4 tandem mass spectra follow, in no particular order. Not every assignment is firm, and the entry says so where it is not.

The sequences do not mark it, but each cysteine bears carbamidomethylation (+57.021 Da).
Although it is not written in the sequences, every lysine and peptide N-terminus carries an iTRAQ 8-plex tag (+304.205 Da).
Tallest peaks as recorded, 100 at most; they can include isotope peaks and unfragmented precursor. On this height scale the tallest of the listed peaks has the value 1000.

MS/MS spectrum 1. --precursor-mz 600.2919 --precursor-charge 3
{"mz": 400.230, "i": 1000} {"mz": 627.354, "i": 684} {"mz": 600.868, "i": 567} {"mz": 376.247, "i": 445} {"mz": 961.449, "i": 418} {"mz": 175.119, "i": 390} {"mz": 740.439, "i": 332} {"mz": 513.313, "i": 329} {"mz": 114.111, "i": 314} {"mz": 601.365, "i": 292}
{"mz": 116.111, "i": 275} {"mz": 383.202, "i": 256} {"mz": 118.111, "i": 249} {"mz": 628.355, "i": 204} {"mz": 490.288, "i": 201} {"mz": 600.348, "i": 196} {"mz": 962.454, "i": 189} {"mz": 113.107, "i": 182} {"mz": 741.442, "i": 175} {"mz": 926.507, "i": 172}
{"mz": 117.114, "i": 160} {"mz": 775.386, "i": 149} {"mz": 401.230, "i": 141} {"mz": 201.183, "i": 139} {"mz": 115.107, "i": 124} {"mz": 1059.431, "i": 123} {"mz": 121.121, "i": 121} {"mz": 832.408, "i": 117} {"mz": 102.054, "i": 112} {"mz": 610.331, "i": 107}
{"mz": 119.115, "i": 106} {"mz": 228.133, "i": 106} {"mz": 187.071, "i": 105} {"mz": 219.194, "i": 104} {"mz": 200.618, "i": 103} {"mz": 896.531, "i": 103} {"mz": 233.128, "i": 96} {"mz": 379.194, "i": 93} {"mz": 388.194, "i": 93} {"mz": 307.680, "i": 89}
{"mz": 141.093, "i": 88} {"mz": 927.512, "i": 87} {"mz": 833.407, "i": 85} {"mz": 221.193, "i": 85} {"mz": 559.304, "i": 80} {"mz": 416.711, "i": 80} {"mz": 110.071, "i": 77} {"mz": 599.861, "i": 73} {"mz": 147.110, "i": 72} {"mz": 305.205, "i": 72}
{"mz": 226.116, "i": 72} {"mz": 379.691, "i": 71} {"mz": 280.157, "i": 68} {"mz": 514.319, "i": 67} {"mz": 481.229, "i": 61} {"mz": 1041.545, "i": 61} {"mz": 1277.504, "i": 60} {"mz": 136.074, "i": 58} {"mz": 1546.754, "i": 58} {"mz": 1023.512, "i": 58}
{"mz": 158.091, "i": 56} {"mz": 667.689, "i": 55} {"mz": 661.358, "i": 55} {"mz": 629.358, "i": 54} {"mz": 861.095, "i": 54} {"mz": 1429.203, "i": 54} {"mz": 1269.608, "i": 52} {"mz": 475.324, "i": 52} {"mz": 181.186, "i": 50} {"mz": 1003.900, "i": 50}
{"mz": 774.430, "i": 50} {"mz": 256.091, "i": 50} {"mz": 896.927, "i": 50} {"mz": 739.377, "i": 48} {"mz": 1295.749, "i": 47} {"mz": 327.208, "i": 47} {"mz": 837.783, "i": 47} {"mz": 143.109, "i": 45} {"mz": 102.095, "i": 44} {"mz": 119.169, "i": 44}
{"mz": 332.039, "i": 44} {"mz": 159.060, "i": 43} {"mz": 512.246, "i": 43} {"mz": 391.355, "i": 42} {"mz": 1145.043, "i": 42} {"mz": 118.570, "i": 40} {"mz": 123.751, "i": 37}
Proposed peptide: ANS[Phospho]TDGELNLPQR, probability 90%; else ANST[Phospho]DGELNLPQR, probability 5%
Observed mass: 1797.854 Da
Peak labels under the best match:
y1 175.12
y3 400.23
y3++ 200.62
y4 513.31
y5 627.35
y6 740.44
y8 926.51
y9 1041.55
b1 376.25
b2 490.29
b7 1059.43
y1-NH3 158.09
y3-NH3 383.20
y5-NH3 610.33
y9-H2O 1023.51
b3-H3PO4 559.30
b5-H3PO4 775.39
b6-H3PO4 832.41
b7-H3PO4 961.45
int(GE) 187.07
int(PQ) 226.12
int(LN) 228.13
Imm-E 102.05
reporter 113.11
reporter 114.11
reporter 115.11
reporter 116.11
reporter 117.11
reporter 118.11
reporter 119.12
reporter 121.12
y3 iso1 401.23
y4 iso1 514.32
y5 iso1 628.36
y5 iso2 629.36
y6 iso1 741.44
b6-H3PO4 iso1 833.41
y8 iso1 927.51
b7-H3PO4 iso1 962.45

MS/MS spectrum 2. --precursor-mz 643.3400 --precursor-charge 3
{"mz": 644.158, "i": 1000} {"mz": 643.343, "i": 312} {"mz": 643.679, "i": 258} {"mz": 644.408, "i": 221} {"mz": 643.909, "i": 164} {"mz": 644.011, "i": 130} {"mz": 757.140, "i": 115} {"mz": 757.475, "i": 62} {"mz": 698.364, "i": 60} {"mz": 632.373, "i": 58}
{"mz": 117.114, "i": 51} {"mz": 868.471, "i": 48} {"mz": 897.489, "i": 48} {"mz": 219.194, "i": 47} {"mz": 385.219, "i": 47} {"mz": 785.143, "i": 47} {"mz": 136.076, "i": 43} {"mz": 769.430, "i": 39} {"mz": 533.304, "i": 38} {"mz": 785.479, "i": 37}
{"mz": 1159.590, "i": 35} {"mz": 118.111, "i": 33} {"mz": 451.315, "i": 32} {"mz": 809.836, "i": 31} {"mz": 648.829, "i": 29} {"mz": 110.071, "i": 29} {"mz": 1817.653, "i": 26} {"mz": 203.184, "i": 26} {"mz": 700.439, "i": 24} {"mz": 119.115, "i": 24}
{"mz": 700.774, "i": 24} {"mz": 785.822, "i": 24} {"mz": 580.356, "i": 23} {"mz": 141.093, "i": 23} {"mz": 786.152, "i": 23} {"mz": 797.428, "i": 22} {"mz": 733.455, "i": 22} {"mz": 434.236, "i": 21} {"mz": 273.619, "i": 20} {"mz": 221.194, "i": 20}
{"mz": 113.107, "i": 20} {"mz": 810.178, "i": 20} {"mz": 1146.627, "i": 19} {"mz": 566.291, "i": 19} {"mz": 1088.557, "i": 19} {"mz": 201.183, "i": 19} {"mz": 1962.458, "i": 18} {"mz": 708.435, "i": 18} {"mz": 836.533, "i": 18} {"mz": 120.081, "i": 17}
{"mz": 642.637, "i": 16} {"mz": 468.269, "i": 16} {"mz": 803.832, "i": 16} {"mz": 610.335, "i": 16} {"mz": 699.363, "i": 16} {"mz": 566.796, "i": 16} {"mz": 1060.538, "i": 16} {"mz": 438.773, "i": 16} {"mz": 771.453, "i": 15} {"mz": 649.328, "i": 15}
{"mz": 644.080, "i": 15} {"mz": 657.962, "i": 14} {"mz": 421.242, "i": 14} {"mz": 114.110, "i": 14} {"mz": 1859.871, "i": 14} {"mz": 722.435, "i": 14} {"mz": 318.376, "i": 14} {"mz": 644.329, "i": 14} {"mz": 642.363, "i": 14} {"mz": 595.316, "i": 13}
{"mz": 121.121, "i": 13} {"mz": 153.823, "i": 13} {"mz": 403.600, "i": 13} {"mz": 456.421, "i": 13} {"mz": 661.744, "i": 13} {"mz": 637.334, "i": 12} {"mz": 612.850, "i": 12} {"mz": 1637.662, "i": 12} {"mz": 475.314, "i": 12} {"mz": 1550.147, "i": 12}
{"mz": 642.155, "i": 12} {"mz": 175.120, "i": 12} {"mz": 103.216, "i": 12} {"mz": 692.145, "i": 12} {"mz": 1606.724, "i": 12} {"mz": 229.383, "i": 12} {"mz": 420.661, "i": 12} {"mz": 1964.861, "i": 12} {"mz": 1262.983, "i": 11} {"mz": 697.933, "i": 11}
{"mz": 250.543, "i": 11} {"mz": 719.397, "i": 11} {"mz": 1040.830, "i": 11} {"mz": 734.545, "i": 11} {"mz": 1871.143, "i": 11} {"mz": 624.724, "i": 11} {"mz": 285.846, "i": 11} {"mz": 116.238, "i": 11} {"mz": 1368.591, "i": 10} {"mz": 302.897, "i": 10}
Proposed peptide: YTEVAYGAHVVSTAR, probability 99%
Observed mass: 1926.998 Da
Peak labels:
y1 175.12
y4 434.24
y5 533.30
y6 632.37
y7 769.43
y7++ 385.22
y9 897.49
y11++ 566.29
b1 468.27
b3 698.36
b4 797.43
b5 868.47
b7 1088.56
b8 1159.59
b9++ 648.83
precursor-H2O+++ 637.33
precursor+++ 643.34
Imm-H 110.07
Imm-Y 136.08
reporter 113.11
reporter 114.11
reporter 117.11
reporter 118.11
reporter 119.12
reporter 121.12
y11++ iso1 566.80
precursor+++ iso1 643.68
precursor+++ iso2 644.01
b9++ iso1 649.33
b3 iso1 699.36

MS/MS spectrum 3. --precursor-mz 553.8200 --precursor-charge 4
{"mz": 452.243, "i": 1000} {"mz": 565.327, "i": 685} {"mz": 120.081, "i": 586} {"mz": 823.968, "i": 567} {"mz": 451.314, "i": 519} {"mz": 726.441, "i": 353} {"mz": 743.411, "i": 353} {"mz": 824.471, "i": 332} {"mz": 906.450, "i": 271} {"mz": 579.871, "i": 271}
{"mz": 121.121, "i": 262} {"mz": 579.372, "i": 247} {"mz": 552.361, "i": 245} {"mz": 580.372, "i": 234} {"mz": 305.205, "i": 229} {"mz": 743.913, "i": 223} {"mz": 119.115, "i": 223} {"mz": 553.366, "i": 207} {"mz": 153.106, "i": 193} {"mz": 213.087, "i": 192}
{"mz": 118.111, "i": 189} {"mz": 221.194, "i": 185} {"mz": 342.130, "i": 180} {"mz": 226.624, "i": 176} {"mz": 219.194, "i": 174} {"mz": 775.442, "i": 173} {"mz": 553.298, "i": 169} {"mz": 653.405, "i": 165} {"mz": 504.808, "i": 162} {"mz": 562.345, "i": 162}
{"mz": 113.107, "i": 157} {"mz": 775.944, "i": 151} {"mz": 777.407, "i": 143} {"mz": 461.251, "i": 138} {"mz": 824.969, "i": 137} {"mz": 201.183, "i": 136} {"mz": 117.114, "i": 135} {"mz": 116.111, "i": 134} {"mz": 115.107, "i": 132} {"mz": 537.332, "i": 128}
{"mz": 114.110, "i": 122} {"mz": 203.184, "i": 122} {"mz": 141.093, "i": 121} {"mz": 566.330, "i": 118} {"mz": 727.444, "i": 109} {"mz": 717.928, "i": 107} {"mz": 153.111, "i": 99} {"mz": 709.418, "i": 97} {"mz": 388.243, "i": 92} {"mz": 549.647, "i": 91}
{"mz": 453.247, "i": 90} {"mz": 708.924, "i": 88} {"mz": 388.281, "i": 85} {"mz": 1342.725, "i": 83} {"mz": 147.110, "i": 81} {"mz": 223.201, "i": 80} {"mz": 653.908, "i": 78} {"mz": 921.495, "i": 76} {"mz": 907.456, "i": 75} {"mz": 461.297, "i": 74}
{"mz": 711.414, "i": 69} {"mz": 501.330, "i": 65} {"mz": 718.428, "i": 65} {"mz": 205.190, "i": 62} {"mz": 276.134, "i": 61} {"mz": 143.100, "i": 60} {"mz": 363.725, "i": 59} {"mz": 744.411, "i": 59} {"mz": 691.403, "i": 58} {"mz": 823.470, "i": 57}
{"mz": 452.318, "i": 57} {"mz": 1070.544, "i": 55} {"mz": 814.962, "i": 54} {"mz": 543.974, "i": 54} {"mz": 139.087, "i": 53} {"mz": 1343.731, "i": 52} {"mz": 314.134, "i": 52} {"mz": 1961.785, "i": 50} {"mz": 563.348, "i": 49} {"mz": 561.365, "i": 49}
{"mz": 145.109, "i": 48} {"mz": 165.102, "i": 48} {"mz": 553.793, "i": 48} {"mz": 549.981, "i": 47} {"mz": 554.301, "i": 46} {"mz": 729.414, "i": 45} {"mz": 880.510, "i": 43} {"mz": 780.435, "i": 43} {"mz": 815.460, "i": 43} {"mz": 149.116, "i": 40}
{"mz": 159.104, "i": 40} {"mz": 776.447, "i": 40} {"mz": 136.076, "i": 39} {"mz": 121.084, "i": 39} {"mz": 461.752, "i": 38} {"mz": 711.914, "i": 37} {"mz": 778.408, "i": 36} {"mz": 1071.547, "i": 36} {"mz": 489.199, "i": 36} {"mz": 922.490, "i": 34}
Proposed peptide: M[Oxidation]LPDEFKFQK via the M+1 peak, probability 99%
Observed mass: 2211.251 Da (M+1 peak)
Peak labels:
y1 451.31
y2 579.37
y3 726.44
y3++ 363.73
y4++ 579.87
y5++ 653.41
y6++ 717.93
y7++ 775.44
y8++ 823.97
y8+++ 549.65
y9++ 880.51
b1 452.24
b2 565.33
b4 777.41
b5 906.45
b7++ 743.41
y2-H2O 561.37
y2-NH3 562.35
y3-NH3 709.42
y6-H2O++ 708.92
y8-H2O++ 814.96
b2-CH4SO 501.33
a2 537.33
int(PD) 213.09
int(FQ) 276.13
int(PDE) 342.13
int(PDEF) 489.20
int(FK) 580.37
int(FKF) 727.44
int(PDEFK) 921.50
reporter 113.11
reporter 114.11
reporter 115.11
reporter 116.11
reporter 117.11
reporter 118.11
reporter 119.12
reporter 121.12
y1 iso1 452.32
b1 iso1 453.25
y8+++ iso1 549.98
y2-NH3 iso1 563.35
b2 iso1 566.33
y5++ iso1 653.91
y6++ iso1 718.43
b7++ iso1 743.91
b7++ iso2 744.41
y7++ iso1 775.94
y7++ iso2 776.45
b4 iso1 778.41
y8-H2O++ iso1 815.46
y8++ iso1 824.47
y8++ iso2 824.97
b5 iso1 907.46
int(PDEFK) iso1 922.49

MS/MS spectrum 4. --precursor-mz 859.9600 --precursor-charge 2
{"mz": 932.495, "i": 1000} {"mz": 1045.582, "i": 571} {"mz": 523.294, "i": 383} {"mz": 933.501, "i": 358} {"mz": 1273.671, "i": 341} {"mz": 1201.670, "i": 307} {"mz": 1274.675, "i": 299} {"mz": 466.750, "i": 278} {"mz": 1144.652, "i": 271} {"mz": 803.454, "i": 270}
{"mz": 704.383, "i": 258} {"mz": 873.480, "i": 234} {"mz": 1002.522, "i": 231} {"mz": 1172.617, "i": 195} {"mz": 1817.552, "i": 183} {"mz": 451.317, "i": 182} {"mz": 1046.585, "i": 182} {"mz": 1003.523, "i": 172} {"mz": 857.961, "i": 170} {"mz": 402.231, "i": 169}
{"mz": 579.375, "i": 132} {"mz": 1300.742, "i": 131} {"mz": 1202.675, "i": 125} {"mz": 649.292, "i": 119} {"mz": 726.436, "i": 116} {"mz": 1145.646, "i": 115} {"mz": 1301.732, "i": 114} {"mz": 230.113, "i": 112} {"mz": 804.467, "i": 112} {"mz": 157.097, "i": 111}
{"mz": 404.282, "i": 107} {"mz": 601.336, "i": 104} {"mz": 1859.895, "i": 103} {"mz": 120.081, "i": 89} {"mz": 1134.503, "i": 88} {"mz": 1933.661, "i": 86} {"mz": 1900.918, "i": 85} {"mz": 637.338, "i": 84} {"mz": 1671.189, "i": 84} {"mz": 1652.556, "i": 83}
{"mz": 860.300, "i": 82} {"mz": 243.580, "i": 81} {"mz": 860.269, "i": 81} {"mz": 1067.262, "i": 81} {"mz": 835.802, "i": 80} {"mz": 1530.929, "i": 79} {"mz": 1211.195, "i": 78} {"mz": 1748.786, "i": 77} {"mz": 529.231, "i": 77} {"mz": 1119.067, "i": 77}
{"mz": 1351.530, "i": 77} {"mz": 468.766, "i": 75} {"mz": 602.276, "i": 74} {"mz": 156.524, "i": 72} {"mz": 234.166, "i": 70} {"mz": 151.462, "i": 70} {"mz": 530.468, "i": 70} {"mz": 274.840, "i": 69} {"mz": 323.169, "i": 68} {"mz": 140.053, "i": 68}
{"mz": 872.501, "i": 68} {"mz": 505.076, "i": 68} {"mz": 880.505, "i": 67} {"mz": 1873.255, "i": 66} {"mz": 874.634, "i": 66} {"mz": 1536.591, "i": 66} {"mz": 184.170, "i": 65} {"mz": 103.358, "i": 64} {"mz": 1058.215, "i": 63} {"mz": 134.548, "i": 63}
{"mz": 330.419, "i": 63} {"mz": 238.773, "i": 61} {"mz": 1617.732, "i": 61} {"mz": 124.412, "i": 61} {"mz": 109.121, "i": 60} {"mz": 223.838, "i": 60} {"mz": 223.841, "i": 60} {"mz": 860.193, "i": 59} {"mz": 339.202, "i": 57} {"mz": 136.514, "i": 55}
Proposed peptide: no peptide assigned
Observed mass: 1717.905 Da

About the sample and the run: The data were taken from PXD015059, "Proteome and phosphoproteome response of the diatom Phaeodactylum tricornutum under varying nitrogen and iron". The biological source of the sample is Phaeodactylum tricornutum. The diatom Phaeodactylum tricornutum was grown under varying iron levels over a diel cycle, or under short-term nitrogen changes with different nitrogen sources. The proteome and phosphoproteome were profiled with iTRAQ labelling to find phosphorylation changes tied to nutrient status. Spectra from LTQ Orbitrap Velos.